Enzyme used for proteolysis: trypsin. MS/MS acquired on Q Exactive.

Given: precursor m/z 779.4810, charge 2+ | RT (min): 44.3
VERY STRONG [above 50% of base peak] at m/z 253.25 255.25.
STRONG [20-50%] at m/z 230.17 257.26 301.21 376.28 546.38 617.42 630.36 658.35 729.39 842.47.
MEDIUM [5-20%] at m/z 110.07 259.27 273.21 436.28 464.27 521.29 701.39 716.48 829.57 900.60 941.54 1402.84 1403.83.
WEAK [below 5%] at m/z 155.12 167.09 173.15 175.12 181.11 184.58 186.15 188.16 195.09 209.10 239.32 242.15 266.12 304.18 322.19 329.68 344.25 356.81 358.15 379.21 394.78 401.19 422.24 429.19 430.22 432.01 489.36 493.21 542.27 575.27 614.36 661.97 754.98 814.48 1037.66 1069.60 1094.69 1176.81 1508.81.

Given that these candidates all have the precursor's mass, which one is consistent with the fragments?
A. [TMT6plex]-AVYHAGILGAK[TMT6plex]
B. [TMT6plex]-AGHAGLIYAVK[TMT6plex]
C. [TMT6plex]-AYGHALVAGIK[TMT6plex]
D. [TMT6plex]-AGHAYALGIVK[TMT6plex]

C - [TMT6plex]-AYGHALVAGIK[TMT6plex]. Matched b and y ions per candidate: 4 for A, 3 for B, 17 for C and 4 for D.

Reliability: 99%
Marked peaks: {"110.07": "immonium H", "167.09": "int GH-CO", "181.11": "int HA-CO", "195.09": "int GH", "209.10": "int HA", "230.17": "cleaved tag", "242.15": "int AGI", "266.12": "int GHA", "273.21": "a1", "301.21": "b1", "322.19": "int HAL", "358.15": "int YGH", "376.28": "y1", "379.21": "int GHAL", "429.19": "int YGHA", "436.28": "a2", "464.27": "b2", "489.36": "y2", "521.29": "b3", "546.38": "y3", "617.42": "y4", "630.36": "a4", "658.35": "b4", "701.39": "a5", "716.48": "y5", "729.39": "b5", "814.48": "a6", "829.57": "y6", "842.47": "b6", "900.60": "y7", "941.54": "b7", "1037.66": "y8", "1069.60": "b9", "1094.69": "y9"}